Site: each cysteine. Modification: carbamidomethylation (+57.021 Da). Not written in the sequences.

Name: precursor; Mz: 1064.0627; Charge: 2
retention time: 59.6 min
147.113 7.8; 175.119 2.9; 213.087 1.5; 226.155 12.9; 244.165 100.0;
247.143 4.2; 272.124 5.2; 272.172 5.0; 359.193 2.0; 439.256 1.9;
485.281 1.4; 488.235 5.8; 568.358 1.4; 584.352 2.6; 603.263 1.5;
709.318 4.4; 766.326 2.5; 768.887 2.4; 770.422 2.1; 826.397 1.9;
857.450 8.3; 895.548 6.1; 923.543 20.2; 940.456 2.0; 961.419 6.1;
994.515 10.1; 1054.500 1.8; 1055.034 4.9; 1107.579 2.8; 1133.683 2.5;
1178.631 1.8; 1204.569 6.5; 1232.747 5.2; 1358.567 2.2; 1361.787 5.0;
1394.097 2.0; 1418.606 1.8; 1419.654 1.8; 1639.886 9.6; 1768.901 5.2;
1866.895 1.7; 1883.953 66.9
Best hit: RQVLAAGAGVPLVEYDEDPK (confidence 99%)
Calculated monoisotopic mass: 2126.1008 Da; Cleavages seen: 10 of 19; Protein match: Protein translocase subunit SecA (secA, Q1D1H8); Observed mass: 2126.111 Da; Order not shown by the fragments: R1-A5, A6-V10, P11-L12
Peak assignments: {"y(1)": 147.11, "y(2)": 244.17, "y(3)": 359.19, "y(4)": 488.24, "y(5)": 603.26, "y(6)": 766.33, "y(10)": 1204.57, "b(5)": 568.36, "b(10)": 923.54, "b(12)": 1133.68, "b(13)": 1232.75, "b(14)": 1361.79, "b(16)": 1639.89, "b(18)": 1883.95, "y(2)-H2O": 226.16, "a(10)": 895.55, "DP internal": 213.09, "PLVE internal": 439.26}

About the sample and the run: In terms of species, the sample is from Myxococcus xanthus DK 1622. Conditions of this sample: strain: DK1622 derivative. Peptides were generated by digestion with trypsin. The measurements were made on Q Exactive.